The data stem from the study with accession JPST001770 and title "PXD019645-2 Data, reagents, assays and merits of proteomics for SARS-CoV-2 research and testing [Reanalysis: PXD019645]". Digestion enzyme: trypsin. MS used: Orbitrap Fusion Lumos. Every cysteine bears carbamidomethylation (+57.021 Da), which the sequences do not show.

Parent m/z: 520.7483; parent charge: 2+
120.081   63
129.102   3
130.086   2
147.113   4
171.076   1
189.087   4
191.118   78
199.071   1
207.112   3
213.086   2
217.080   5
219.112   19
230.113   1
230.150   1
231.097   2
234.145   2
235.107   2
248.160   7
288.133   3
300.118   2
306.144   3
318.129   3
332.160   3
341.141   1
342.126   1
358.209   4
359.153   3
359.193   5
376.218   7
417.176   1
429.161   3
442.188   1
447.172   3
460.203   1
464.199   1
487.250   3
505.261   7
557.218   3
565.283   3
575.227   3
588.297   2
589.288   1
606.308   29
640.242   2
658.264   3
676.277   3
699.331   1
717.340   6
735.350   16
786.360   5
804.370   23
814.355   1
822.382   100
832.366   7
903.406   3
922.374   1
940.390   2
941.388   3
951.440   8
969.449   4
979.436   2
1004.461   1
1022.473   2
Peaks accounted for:
  147.113 y1 +K
  248.160 y2 +T
  376.218 y3 +Q
  505.261 y4 +E
  606.308 y5 +T
  735.350 y6 +E
  822.382 y7 +S
  969.449 y8 +F
  219.112 b2 +AF
  306.144 b3 +S
  129.102 y1-H2O
  130.086 y1-NH3
  230.150 y2-H2O
  358.209 y3-H2O
  359.193 y3-NH3
  487.250 y4-H2O
  588.297 y5-H2O
  717.340 y6-H2O
  804.370 y7-H2O
  951.440 y8-H2O
  288.133 b3-H2O
  417.176 b4-H2O
  191.118 a2
  189.087 internal SE-CO
  199.071 internal SE-H2O
  207.112 internal FS-CO
  213.086 internal ET-H2O
  217.080 internal SE
  230.113 internal QT
  231.097 internal ET
  235.107 internal FS
  300.118 internal SET-H2O
  318.129 internal SET
  359.153 internal TEQ
  447.172 internal SETE
  460.203 internal TEQT
  120.081 F immonium
ID: AFSETEQTK
Est. probability: 99%
Elemental formula: C44H69N11O18; Calculated mass: 1039.4822 Da; Bonds covered: 8 of 8; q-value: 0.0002; Precursor neutral mass: 1039.482 Da